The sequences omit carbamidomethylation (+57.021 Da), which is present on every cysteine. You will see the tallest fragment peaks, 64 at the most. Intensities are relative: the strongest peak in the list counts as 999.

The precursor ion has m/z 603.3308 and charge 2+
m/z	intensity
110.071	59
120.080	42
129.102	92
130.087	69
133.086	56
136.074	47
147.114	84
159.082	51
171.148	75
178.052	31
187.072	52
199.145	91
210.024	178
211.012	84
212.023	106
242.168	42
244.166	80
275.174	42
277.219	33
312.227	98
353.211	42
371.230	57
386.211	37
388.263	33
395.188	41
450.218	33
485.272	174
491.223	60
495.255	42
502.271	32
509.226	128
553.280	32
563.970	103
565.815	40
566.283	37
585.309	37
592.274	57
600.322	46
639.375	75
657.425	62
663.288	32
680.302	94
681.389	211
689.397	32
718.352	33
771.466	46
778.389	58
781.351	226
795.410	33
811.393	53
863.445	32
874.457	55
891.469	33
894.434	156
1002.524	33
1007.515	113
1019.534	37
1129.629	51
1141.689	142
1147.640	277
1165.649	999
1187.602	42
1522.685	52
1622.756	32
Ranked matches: {"VVIITGGSSGMGK": "almost certain"}
PTMs: none; Theoretical neutral mass: 1204.6486 Da; Bond coverage: 6 of 12; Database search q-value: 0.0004; Neutral mass: 1204.647 Da
Peak identities: 129.10 [y1-H2O] | 130.09 [y1-NH3] | 147.11 [y1] | 171.15 [a2] | 199.15 [b2] | 312.23 [b3] | 495.26 [y11-H2O++] | 680.30 [y8] | 781.35 [y9] | 894.43 [y10] | 1002.52 [b11] | 1007.52 [y11]

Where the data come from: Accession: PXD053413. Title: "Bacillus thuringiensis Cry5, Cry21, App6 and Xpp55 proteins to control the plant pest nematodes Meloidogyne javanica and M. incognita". The origin of the sample is Bacillus thuringiensis. The study tested the toxicity of Bacillus thuringiensis crystal proteins (Cry5, Cry21, App6, Xpp55) against the root-knot nematodes Meloidogyne javanica and M. incognita, in vitro and in planta with wild Bt strains. A single proteomic run was acquired, probably to identify the crystal proteins of a Bt strain. The protease used was trypsin. The instrument in this experiment was TripleTOF 6600.